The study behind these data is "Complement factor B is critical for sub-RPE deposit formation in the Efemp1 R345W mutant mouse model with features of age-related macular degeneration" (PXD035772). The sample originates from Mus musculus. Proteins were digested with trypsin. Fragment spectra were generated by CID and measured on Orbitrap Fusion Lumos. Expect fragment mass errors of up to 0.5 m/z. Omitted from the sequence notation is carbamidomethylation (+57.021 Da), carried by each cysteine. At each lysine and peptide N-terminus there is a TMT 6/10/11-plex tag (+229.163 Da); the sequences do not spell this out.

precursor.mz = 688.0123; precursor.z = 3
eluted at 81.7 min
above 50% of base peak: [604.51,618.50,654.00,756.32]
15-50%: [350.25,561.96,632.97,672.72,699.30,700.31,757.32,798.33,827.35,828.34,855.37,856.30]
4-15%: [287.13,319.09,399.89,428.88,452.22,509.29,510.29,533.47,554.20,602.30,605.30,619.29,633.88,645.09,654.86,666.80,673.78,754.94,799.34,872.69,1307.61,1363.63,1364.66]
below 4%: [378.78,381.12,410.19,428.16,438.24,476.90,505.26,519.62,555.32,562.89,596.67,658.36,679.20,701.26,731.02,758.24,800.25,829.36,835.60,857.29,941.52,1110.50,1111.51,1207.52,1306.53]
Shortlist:
1. GPP[+15.9949]GPM[+15.9949]GPP[+15.9949]GLAGPPGESGR (45%)
2. GPP[+15.9949]GP[+15.9949]MGPP[+15.9949]GLAGPPGESGR (25%)
The peaks do not settle the modification site.
Peak assignments for the leading candidate: 618.50 b11++, 654.00 b12++, 756.32 y8, 604.51 y13++, 561.96 b10++, 827.35 y9, 699.30 y7, 757.32 y8 iso1, 828.34 y9 iso1, 855.37 b7, 350.25 y7++, 798.33 b6, 632.97 y14++, 700.31 y7 iso1, 856.30 b7 iso1, 799.34 b6 iso1, 554.20 b4, 602.30 y6, 1363.63 b13, 754.94 y16++, 319.09 y3, 287.13 b1, 505.26 y5, 1110.50 y12, 731.02 b14++, 378.78 y8++, 555.32 b4 iso1, 1306.53 b12, 1111.51 y12 iso1, 1207.52 y13